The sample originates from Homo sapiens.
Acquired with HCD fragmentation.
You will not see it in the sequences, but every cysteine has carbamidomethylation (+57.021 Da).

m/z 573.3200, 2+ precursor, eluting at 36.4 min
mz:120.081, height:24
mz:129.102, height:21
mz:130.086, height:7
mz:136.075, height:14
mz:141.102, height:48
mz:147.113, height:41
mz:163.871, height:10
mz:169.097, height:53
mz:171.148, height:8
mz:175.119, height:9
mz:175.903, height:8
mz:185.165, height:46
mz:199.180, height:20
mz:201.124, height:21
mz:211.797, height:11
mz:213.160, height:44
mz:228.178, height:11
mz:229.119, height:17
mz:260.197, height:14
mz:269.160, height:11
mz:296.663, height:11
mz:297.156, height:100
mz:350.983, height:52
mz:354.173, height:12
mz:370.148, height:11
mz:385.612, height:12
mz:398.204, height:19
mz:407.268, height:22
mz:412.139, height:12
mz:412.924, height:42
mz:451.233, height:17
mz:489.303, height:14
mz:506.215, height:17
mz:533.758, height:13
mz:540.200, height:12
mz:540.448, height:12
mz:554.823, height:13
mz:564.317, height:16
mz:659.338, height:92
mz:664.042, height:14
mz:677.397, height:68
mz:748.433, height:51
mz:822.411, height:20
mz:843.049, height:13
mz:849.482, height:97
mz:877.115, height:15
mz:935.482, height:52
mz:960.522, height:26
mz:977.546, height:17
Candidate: PAQTAGNVFLK
Certainty: confident, 99%
PTMs: none | Formula: C52H84N14O15 | Monoisotopic mass: 1144.6241 Da | Precursor error: +1.2 ppm | Protein match: Ubiquitin-fold modifier 1 (UFM1, P61960) | Organism: Homo sapiens | Precursor neutral mass: 1144.625 Da | Residues whose order the peaks leave open: P1-A2, G6-V8
Assigned peaks:
147.113	y1+ +K
260.197	y2+ +L
407.268	y3+ +F
677.397	y6+ +GNV
748.433	y7+ +A
849.482	y8+ +T
977.546	y9+ +Q
169.097	b2+ +PA
297.156	b3+ +Q
398.204	b4+ +T
129.102	y1-H2O+
130.086	y1-NH3+
489.303	y4-NH3+
960.522	y9-NH3+
451.233	b5-H2O+
141.102	a2+
269.160	a3+
564.317	precursor-H2O++
120.081	imm. F